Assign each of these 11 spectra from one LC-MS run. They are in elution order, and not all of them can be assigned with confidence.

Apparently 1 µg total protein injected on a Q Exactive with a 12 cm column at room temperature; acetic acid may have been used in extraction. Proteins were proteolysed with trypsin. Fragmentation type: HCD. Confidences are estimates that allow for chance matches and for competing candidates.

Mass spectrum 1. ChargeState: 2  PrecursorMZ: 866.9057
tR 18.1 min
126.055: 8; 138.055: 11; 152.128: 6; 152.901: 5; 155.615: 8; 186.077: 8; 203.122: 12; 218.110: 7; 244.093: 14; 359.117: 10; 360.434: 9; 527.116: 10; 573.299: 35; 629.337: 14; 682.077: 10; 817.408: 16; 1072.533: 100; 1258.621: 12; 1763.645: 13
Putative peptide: MVNEDAPGTSTPAAQSR via the M+1 peak (90%)
Matched intensity: 58%
Backbone bonds with an ion: 4 of 16
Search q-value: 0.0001
Order taken from the database: M1-E4, D5-A6, P7-T9, S10-T11, P12-R17
Labelled peaks:
mz,ion
1072.533,y11
817.408,y8
629.337,y6
244.093,internal NE
203.122,a2
1258.621,y13
359.117,internal NED

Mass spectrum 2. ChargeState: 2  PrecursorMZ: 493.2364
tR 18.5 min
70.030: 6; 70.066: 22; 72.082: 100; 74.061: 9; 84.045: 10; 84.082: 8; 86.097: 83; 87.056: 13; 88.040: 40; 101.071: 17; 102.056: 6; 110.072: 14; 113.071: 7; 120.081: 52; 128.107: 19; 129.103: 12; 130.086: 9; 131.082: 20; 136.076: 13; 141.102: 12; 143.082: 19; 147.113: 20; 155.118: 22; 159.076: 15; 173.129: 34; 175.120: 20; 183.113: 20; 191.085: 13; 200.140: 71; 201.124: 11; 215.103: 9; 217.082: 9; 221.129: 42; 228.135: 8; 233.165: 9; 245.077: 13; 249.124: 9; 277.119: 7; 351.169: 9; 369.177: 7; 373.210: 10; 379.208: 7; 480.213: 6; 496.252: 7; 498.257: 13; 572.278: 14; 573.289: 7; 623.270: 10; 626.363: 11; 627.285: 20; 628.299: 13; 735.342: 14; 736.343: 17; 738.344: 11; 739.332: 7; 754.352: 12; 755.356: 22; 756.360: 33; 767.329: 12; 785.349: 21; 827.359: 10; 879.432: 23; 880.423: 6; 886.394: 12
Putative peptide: VTSAFETCK (99%)
Mass error: -0.4 ppm
Matched intensity: 32%
Backbone bonds with an ion: 7 of 8
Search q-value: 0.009
Order taken from the database: S3-A4
Labelled peaks:
mz,ion
72.082,imm V
120.081,imm F
173.129,a2
785.349,y7
627.285,y5
183.113,b2-H2O
147.113,y1
736.343,b7
886.394,y8
129.103,y1-H2O
201.124,b2
84.045,imm E-H2O
74.061,imm T
351.169,y3
130.086,y1-NH3
84.082,imm K-NH3
102.056,imm E
480.213,y4

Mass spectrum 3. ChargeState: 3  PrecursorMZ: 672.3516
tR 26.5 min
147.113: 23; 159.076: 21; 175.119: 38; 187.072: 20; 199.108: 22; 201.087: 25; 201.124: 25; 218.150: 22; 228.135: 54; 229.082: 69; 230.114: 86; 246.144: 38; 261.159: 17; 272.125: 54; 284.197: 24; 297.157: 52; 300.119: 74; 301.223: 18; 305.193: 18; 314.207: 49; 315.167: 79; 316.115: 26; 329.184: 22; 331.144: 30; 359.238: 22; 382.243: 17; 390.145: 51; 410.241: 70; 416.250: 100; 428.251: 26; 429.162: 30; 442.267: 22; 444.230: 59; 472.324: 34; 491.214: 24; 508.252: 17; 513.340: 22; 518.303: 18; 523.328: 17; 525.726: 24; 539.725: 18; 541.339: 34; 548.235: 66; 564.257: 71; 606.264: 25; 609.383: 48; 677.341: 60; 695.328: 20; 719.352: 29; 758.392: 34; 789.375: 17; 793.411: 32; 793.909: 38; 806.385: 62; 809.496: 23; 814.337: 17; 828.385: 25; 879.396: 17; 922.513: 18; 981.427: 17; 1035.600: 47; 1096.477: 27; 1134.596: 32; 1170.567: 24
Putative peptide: IQEHEQNTPETVHLIAR (90%)
Mass error: +4.8 ppm
Matched intensity: 13%
Backbone bonds with an ion: 8 of 16
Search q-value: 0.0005
Order taken from the database: I1-H4, E5-N7, P9-E10, T11-V12, I15-A16
Labelled peaks:
mz,ion
609.383,y5
1035.600,y9
175.119,y1
472.324,y4
809.496,y7
359.238,y3
695.328,b12-NH3++
305.193,y5++
518.303,y9++
879.396,b7
508.252,b4

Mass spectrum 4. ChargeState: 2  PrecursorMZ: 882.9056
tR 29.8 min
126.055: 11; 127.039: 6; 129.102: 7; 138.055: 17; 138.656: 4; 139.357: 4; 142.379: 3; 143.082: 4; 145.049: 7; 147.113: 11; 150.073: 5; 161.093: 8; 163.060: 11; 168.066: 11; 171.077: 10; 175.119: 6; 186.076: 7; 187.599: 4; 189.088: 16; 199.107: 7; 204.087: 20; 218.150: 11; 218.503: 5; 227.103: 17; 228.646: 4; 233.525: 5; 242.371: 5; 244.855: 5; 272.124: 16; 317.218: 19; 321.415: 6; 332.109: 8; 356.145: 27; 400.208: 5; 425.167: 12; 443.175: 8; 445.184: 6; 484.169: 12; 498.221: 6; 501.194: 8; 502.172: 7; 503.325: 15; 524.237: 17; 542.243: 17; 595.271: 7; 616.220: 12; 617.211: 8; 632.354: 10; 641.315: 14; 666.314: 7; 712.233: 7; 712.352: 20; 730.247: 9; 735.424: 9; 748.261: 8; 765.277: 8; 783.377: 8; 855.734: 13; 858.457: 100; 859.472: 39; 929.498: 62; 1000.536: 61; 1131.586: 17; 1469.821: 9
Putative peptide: STTDDNMAAPEESVVAK (99%)
Mass error: +4.7 ppm
Matched intensity: 58%
Backbone bonds with an ion: 10 of 16
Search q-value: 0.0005
Order taken from the database: S1-T2, T3-N6, P10-E11, S13-V14
Labelled peaks:
mz,ion
858.457,y8
929.498,y9
1000.536,y10
356.145,internal PEE
317.218,y3
1131.586,y11
227.103,internal PE
542.243,internal PEESV
272.124,b3-H2O
189.088,b2
503.325,y5
641.315,internal PEESVV
616.220,b6-H2O
218.150,y2
147.113,y1
632.354,y6
171.077,b2-H2O
332.109,internal TDD
161.093,a2
617.211,b6-NH3
765.277,b7
199.107,internal PE-CO
129.102,y1-H2O
502.172,b5-H2O
143.082,internal AA

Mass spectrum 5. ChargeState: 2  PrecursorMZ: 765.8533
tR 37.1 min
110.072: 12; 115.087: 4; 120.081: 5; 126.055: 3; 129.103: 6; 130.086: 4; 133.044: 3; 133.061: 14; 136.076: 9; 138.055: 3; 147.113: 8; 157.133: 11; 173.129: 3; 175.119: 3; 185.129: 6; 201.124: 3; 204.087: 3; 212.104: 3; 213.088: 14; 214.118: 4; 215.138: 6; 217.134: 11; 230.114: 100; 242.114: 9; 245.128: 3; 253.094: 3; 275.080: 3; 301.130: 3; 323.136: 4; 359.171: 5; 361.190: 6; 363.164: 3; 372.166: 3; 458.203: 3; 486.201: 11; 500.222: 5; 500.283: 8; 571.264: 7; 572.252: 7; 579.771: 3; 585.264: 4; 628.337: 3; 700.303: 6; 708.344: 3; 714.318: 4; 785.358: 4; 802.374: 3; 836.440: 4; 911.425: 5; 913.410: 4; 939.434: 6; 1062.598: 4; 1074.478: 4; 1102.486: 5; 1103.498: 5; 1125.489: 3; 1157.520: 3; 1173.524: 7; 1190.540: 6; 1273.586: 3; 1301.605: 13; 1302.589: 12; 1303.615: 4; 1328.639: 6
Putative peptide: SGPFNVEAHYAQPN (99%)
Mass error: +1.4 ppm
Matched intensity: 55%
Backbone bonds with an ion: 6 of 13
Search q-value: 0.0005
Order taken from the database: S1-P3, F4-A8, Y10-A11
Labelled peaks:
mz,ion
230.114,y2
133.061,y1
213.088,y2-NH3
110.072,imm H
486.201,b5-NH3
217.134,internal PF-CO
242.114,b3
136.076,imm Y
1173.524,b11
361.190,internal FNV
939.434,b9
120.081,imm F
359.171,internal PFN
500.222,internal HYAQ
585.264,b6-NH3
214.118,a3
245.128,internal PF
802.374,b8
1125.489,y10-NH3
372.166,internal AHY
301.130,internal HY
212.104,y2-H2O
363.164,internal YAQ

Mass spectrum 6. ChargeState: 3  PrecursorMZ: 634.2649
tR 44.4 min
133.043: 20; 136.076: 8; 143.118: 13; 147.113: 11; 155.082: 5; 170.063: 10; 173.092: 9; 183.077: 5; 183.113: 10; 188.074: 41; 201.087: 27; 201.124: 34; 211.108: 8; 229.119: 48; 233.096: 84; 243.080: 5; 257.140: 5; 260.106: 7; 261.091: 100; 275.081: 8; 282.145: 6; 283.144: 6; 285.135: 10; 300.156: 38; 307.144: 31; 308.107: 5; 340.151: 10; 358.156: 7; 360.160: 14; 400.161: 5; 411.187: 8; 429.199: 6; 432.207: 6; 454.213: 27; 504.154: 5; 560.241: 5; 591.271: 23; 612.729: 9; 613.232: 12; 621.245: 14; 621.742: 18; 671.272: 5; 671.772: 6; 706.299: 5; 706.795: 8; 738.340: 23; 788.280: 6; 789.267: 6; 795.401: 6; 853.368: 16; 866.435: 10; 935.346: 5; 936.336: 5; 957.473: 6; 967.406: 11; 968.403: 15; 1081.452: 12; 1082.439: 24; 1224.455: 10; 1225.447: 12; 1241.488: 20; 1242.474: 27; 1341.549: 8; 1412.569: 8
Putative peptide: MEVEAVC[+57.0215]NN[+0.9840]DFHFC[+57.0215]K (70%) or MEVEAVC[+57.0215]N[+0.9840]NDFHFC[+57.0215]K (25%)
Labelled peaks (first sequence):
mz,ion
261.091,b2
233.096,a2
229.119,internal EV
300.156,internal VEA
201.124,internal EV-CO
307.144,y2
1242.474,y9
454.213,y3
201.087,internal EA
1082.439,y8
738.340,y5
591.271,y4
133.043,imm C(cam)
621.742,y9++
853.368,y6
968.403,y7
360.160,b3
1225.447,y9-NH3
613.232,y9-NH3++
147.113,y1
1224.455,y9-H2O
285.135,internal FH
612.729,y9-H2O++
173.092,internal EA-CO
275.081,internal C[+57.0215]N
211.108,internal EV-H2O
1412.569,y11
1341.549,y10
706.795,y11++
260.106,internal VC[+57.0215]
671.772,y10++ isotope
282.145,internal VEA-H2O
429.199,internal EVEA
432.207,internal FHF
308.107,internal FC[+57.0215]
671.272,y10++
257.140,internal FH-CO
183.077,internal EA-H2O
400.161,internal DFH
560.241,b5
243.080,b2-H2O

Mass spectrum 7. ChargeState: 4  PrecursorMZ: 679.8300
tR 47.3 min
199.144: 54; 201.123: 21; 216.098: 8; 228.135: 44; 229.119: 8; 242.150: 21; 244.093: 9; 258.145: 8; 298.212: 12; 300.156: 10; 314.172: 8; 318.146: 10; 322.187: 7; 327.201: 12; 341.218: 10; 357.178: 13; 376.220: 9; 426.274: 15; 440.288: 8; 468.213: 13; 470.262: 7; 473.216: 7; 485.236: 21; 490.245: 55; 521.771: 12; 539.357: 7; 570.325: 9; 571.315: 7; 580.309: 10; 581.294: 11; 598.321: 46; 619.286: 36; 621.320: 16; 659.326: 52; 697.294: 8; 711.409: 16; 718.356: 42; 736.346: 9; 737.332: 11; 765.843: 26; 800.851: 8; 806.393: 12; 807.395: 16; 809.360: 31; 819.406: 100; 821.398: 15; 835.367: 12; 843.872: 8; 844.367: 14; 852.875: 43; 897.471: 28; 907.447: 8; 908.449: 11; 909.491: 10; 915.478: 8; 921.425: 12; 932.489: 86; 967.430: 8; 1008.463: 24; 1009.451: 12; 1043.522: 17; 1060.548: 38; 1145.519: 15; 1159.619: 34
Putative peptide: LQQDIIADISSGAEQHSGQDSGTTQK via the M+2 peak (99%)
Matched intensity: 36%
Backbone bonds with an ion: 16 of 25
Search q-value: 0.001
Order taken from the database: L1-Q2, Q3-D4, A7-D8, E14-Q15, G18-Q19, S21-T23, T24-K26
Labelled peaks:
mz,ion
598.321,b5
852.875,y17++
809.360,y16++
897.471,b8
765.843,y15++
1008.463,y10
485.236,b4
242.150,b2
621.320,y6
711.409,b6
1145.519,y11
844.367,y17-NH3++
468.213,y13+++
357.178,internal QDI
298.212,internal IIA
921.425,y9
581.294,b5-NH3
737.332,y14++
300.156,internal IAD
580.309,b5-H2O
736.346,y7
376.220,y3
570.325,a5
843.872,y17-H2O++
800.851,y16-NH3++
258.145,y2-NH3
216.098,internal SGA
470.262,internal QDII

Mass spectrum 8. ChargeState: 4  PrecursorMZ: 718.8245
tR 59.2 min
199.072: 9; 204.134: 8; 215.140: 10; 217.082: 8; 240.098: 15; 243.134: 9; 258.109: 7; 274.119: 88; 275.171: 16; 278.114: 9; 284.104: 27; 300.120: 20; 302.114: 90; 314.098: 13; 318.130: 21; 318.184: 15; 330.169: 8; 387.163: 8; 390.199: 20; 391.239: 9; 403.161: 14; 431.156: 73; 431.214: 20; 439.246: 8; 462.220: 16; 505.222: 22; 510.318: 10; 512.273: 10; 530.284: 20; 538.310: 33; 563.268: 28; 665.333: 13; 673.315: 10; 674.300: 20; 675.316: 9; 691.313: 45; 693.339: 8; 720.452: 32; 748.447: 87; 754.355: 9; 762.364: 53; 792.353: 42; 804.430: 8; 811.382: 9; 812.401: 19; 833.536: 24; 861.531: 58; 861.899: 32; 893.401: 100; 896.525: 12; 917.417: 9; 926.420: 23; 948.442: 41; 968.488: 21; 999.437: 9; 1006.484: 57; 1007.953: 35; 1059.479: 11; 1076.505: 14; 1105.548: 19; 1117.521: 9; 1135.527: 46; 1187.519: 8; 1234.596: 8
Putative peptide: TSELVYN[+0.9840]QESEWAEQQWAQTGEEK via the M+1 peak (45%) or TSELVYNQESEWAEQQWAQTGEEK via the M+2 peak (25%) or TSELVYNQ[+0.9840]ESEWAEQQWAQTGEEK via the M+1 peak (10%) or TSELVYNQESEWAEQ[+0.9840]QWAQTGEEK via the M+1 peak (5%)
Labelled peaks (first sequence):
mz,ion
762.364,y7
948.442,y8
563.268,y5
318.130,b3
431.214,b4
530.284,b5
674.300,y6-NH3
300.120,b3-H2O
462.220,y4
403.161,internal SEW
1076.505,y9
1059.479,y9-NH3
512.273,b5-H2O
673.315,y6-H2O
330.169,internal SEL
693.339,b6

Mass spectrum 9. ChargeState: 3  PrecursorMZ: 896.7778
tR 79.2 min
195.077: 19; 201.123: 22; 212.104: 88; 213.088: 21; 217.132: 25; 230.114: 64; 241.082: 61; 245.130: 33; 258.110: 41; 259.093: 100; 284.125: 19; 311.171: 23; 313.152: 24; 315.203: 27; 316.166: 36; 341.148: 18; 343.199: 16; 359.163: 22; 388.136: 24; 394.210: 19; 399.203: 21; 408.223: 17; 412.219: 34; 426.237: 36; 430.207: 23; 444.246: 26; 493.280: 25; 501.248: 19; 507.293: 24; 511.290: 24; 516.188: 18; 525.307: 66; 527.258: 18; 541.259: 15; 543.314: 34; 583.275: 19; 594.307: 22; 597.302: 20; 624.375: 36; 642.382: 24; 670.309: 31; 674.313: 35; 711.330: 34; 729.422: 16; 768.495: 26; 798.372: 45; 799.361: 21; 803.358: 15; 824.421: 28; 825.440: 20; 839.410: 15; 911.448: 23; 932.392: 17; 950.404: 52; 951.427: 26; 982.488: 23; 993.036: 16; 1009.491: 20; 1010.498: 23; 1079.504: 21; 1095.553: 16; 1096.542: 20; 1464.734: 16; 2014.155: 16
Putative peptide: GTAITVVSPADGLEQIANPFATQEEE via the M+1 peak (90%)
Matched intensity: 42%
Backbone bonds with an ion: 7 of 25
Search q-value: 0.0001
Order taken from the database: G1-A3, P9-N18, P19-E26
Labelled peaks:
mz,ion
259.093,y2-H2O
212.104,b3-H2O
525.307,b6-H2O
230.114,b3
950.404,y8
316.166,internal PFA
426.237,b5-H2O
624.375,b7-H2O
674.313,internal PFATQE
543.314,b6
315.203,a4
444.246,b5
388.136,y3-H2O
642.382,b7
430.207,internal ANPF
583.275,internal PADGLE
284.125,internal PAD
341.148,internal PADG
729.422,b8
343.199,b4

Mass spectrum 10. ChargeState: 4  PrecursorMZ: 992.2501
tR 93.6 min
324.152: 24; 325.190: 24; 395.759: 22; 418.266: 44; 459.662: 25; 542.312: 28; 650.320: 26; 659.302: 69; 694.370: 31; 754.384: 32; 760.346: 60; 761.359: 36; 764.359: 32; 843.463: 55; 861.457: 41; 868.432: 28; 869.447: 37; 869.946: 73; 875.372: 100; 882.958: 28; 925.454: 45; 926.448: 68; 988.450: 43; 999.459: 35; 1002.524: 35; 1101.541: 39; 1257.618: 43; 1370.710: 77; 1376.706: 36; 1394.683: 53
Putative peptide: IISLDPNDMLMPLSTQSLPC[+57.0215]PPESILLIDTPNEDGK via the M+2 peak (60%)
Labelled peaks:
mz,ion
875.372,y8
869.946,y16++ isotope
659.302,y6
760.346,y7
988.450,y9
1101.541,y10
869.447,y16++
868.432,b8
542.312,b5
324.152,internal PPE

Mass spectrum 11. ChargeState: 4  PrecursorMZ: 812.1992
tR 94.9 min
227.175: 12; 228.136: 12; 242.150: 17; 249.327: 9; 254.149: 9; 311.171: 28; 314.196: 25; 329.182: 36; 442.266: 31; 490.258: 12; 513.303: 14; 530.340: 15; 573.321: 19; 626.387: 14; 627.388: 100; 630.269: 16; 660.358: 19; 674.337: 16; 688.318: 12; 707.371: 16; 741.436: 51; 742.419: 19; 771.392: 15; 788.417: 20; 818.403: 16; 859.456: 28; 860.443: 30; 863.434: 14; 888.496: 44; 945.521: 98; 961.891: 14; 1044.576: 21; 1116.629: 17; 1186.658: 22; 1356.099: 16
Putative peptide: ISQILAVENPTSVEIHDVLAAVGFNPLLER via the M+1 peak (90%)
Matched intensity: 61%
Backbone bonds with an ion: 9 of 29
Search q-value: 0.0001
Order taken from the database: I1-Q3, L5-A6, V7-L19, P26-R30
Labelled peaks:
mz,ion
627.388,y5
945.521,y8
741.436,y6
888.496,y7
329.182,b3
442.266,b4
311.171,b3-H2O
314.196,y5++
1186.658,y11
1044.576,y9
242.150,internal QI
626.387,b6
513.303,y4-NH3
227.175,internal IL
228.136,internal AVG